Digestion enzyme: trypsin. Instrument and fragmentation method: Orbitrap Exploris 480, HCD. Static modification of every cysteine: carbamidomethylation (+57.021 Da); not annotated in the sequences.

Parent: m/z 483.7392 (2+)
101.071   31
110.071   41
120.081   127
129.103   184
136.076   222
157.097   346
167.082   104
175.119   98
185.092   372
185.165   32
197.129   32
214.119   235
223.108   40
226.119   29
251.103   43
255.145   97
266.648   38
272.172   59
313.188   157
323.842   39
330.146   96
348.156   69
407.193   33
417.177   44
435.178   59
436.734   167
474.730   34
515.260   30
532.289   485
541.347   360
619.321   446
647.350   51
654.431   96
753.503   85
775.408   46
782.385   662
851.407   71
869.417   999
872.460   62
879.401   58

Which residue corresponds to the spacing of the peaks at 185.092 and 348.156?
The observed gap, 163.064, agrees with the residue mass of tyrosine (Y), 163.063.

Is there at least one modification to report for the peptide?
No modifications to list.

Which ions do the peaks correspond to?
- y1 +R, 175.12
- y2 +P, 272.17
- y4 +PY, 532.29
- y4^2+, 266.65
- y5 +S, 619.32
- y6 +Y, 782.39
- y7 +S, 869.42
- b2 +PS, 185.09
- b3 +Y, 348.16
- y2-NH3, 255.15
- y4-NH3, 515.26
- y7-H2O, 851.41
- b2-H2O, 167.08
- b3-H2O, 330.15
- b4-H2O, 417.18
- a2, 157.10
- prec-H2O^2+, 474.73
- int SY-CO, 223.11
- int SY, 251.10
- Y immonium, 136.08

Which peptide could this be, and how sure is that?
PSYSPYPR
Match confidence: 99%

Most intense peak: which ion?
m/z 869.417 is y7: the last 7 residues (SYSPYPR), charge 1+.

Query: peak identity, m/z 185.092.
The identity of the m/z 185.092 peak is b2: the first 2 residues (PS), charge 1+.

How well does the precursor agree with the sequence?
The calculated m/z comes out at 483.7376, for an error of +3.3 ppm.